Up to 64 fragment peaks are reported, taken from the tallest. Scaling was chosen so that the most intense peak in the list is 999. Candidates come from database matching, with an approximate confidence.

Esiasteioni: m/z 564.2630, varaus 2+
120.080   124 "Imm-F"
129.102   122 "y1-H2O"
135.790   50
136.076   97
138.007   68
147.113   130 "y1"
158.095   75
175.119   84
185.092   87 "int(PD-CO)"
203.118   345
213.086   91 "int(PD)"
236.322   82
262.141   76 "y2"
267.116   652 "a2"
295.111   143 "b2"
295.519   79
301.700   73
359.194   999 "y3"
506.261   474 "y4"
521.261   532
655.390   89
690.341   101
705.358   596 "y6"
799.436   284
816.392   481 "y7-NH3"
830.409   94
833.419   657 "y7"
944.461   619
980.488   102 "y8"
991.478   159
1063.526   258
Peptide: M[Oxidation]FQAQFPDK
ID confidence: 99%
Molecular formula: C51H74N12O15S
Precursor error: -0.3 ppm
Bond coverage: 7 of 8
Residues the ladder does not order: A4-Q5

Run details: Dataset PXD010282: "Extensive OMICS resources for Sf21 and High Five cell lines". Species listed for the study: Spodoptera frugiperda and Trichoplusia ni. Experimental condition: strain: High Five; material: cells; extract: tryptic peptides, high pH reversed-phase prefractionated; method: MaxQuant Andromeda peak list, HCD FTMS. Proteolysis: trypsin. These are deconvoluted peaks, so an ion of higher charge, the precursor included, can appear at its 1+ m/z.